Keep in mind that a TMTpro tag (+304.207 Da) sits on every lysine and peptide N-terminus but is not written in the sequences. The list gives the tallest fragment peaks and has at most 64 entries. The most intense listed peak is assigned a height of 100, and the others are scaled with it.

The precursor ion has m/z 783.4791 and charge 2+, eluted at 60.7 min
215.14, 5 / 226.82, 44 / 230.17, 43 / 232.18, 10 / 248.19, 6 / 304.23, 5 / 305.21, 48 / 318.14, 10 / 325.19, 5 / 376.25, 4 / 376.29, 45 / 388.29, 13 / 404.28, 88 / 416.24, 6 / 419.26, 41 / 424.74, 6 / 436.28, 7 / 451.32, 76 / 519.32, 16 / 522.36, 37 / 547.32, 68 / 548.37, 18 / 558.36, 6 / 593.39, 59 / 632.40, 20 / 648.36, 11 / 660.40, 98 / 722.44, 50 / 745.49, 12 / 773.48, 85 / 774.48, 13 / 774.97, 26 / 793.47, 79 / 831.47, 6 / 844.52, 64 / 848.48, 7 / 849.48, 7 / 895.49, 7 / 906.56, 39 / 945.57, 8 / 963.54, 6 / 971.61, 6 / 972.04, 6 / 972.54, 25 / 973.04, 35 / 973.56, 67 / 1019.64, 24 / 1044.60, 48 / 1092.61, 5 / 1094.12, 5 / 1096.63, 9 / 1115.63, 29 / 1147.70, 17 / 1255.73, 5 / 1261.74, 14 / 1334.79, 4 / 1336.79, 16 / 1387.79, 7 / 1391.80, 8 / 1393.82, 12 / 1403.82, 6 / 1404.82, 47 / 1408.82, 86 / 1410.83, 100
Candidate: NQLLAEAAK
Conf.: 99%
Modifications: only the fixed ones
Calculated monoisotopic mass: 1564.9434 Da
Backbone bonds with an ion: 8 of 8
Measured neutral mass: 1564.944 Da
Marked peaks:
  305.21 whole tag
  419.26 b1
  451.32 y1
  519.32 a2
  522.36 y2
  547.32 b2
  593.39 y3
  632.40 a3
  660.40 b3
  722.44 y4
  745.49 a4
  773.48 b4
  774.48 prec-H2O^2
  774.97 prec-NH3^2
  793.47 y5
  844.52 b5
  906.56 y6
  945.57 a6
  973.56 b6
  1019.64 y7
  1044.60 b7
  1115.63 b8
  1147.70 y8

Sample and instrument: The proteins were cleaved with trypsin. The instrument was Orbitrap Fusion Lumos.